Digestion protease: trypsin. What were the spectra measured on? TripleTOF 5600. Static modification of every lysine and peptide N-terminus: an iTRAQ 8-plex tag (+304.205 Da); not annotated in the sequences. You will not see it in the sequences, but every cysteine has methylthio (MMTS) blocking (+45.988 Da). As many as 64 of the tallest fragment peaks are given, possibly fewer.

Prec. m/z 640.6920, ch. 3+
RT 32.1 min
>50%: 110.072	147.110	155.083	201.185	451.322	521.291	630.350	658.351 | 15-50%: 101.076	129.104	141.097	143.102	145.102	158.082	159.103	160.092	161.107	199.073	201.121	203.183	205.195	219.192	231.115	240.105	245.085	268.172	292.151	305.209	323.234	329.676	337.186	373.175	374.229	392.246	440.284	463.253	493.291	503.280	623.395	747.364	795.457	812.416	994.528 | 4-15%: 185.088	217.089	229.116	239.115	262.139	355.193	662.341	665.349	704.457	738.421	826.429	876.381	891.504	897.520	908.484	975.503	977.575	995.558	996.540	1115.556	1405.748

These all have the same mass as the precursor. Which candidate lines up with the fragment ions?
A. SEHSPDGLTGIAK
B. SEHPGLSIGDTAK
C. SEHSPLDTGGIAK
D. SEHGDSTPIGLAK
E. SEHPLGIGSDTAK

B; SEHPGLSIGDTAK.

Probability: 99%
Peaks accounted for:
110.072  immonium H
201.121  int(LS)
329.676  b3^2
392.246  b1
451.322  y1
463.253  b6^2
493.291  a2
503.280  b2-H2O
521.291  b2
623.395  y3
630.350  a3
658.351  b3
738.421  y4
795.457  y5
812.416  b5
891.504  y6-NH3
977.575  y7-H2O
994.528  b7-H2O
995.558  y7